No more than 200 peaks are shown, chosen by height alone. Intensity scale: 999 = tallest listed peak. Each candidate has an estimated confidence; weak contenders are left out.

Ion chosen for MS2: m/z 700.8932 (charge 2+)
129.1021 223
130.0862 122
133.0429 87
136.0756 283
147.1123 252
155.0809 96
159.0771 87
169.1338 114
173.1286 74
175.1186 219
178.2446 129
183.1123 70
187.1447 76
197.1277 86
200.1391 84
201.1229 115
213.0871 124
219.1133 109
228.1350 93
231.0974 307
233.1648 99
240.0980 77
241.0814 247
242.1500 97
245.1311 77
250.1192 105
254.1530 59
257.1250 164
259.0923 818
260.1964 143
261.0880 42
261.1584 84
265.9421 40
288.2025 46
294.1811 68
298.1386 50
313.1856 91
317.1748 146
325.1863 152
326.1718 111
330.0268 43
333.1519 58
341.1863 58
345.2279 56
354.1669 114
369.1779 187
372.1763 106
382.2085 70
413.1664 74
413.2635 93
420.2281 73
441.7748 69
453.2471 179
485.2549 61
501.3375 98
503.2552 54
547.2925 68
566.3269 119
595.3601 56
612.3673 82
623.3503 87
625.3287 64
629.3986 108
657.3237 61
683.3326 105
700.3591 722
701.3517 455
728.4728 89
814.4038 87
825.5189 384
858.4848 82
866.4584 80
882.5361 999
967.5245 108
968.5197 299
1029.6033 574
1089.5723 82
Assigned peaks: 882.54 [y8]; 259.09 [b2]; 1029.60 [y9]; 825.52 [y7]; 231.10 [a2]; 147.11 [y1]; 241.08 [b2-H2O]; 129.10 [y1-H2O]; 453.25 [internal-PVQQ]; 257.13 [internal-QQ]; 325.19 [internal-PVQ]; 260.20 [y2]; 130.09 [y1-NH3]; 566.33 [internal-PVQQL]; 354.17 [b3-H2O]; 169.13 [internal-PV-CO]; 629.40 [y5]; 372.18 [b3]; 233.16 [internal-IF-CO]; 501.34 [y4]; 242.15 [internal-QL]; 155.08 [internal-GP]; 413.26 [y7++]; 228.14 [internal-VQ]; 728.47 [y6]; 197.13 [internal-PV]; 200.14 [internal-VQ-CO]; 261.16 [internal-IF]; 612.37 [y5-NH3]; 382.21 [internal-GPVQ]; 441.77 [y8++]
Likeliest peptide: EEIFGPVQQLLK 65%; or EEIFGPVQQILK 35%
Mass alone cannot separate the I and L versions.
Measured neutral mass: 1399.772 Da

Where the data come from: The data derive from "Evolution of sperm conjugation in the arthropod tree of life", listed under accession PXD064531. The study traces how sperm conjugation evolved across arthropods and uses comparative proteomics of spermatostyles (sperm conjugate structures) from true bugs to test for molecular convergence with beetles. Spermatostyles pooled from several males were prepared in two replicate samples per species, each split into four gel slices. Sample details: organism: Cuerna striata; material: spermatostyles (pooled from several males); extract: SDS-PAGE gel slice, in-gel tryptic digest; fraction: gel slice 2. The proteins had been digested by trypsin. The data come from Orbitrap Fusion Lumos.